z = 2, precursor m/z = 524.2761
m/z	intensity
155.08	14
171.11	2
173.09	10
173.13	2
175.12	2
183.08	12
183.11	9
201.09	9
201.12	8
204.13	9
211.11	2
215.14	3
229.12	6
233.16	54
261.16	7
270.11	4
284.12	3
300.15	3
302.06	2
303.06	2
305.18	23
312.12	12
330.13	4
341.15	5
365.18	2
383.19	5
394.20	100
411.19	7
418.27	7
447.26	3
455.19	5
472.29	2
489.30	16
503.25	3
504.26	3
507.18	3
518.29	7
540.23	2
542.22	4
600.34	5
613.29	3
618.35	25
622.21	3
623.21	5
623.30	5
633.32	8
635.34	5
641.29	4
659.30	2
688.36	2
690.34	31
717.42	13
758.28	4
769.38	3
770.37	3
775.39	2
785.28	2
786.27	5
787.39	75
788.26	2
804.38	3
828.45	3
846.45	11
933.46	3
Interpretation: FIPGDANSVK (prob. 95%)
Modifications: none; Monoisotopic mass: 1046.5397 Da; Error: -1.9 ppm; Bond coverage: 5 of 9; From protein: Flavocytochrome C sulfide dehydrogenase (dhsU, O66598); Position in protein: 327-336; Precursor neutral mass: 1046.538 Da
Marked peaks: y4 447.26, y5 518.29, y6 633.32, y7 690.34, y8 787.39, y8^2 394.20, b2 261.16, y8-H2O 769.38, y8-NH3 770.37, a2 233.16, int PG 155.08, int PGD 270.11, int PGDA 341.15, int IPGD 383.19, int PGDAN 455.19
Probably co-isolated: EAEVEAITGK, charge 2, m/z 523.77; its peaks: b2 201.09, y2 204.13, y3 305.18, b3 330.13, y4 418.27, y5 489.30, y6 618.35, y7 717.42, y8 846.45

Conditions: Origin (species): Aquifex aeolicus. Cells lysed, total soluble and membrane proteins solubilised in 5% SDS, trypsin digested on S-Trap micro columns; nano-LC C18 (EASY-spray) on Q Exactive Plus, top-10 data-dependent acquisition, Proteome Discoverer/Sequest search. Sample conditions: strain: VF5; material: cells; medium: SME mineral medium with thiosulfate under H2/CO2; time: late exponential phase; extract: total protein extract (5% SDS), S-Trap digestion. Digested with trypsin. The fragments were produced by HCD.